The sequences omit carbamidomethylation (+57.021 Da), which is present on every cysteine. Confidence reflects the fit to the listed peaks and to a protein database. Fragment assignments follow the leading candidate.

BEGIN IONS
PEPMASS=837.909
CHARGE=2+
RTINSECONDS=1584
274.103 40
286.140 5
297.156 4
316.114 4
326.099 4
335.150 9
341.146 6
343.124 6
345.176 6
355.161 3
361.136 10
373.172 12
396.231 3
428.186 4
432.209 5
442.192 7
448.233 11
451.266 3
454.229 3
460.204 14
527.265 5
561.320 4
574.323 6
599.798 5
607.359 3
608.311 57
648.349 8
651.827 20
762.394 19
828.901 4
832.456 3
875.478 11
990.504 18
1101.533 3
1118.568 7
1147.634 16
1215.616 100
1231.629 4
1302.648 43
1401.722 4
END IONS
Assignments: 335.150 y2, 448.233 y3, 561.320 y4, 648.349 y5, 762.394 y6, 875.478 y7, 990.504 y8, 1118.568 y9, 1215.616 y10, 608.311 y10++, 1302.648 y11, 651.827 y11++, 1401.722 y12, 274.103 b3, 373.172 b4, 460.204 b5, 1101.533 y9-NH3, 599.798 y10-NH3++, 355.161 b4-H2O, 442.192 b5-H2O, 345.176 a4, 432.209 a5, 828.901 precursor-H2O++, 286.140 internal GEV, 341.146 internal PQD, 454.229 internal PQDI
Candidate peptides:
1. SGEVSPQDINSIICR, 80%
2. SGEVSPQDINSLICR, 15%
Mass alone cannot separate the I and L versions.

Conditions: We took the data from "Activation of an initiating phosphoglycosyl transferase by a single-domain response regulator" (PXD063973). Derived from Myxococcus xanthus DK 1622. Proteolytic enzyme: trypsin. The spectra come from Orbitrap Exploris 480, and fragmentation was by HCD.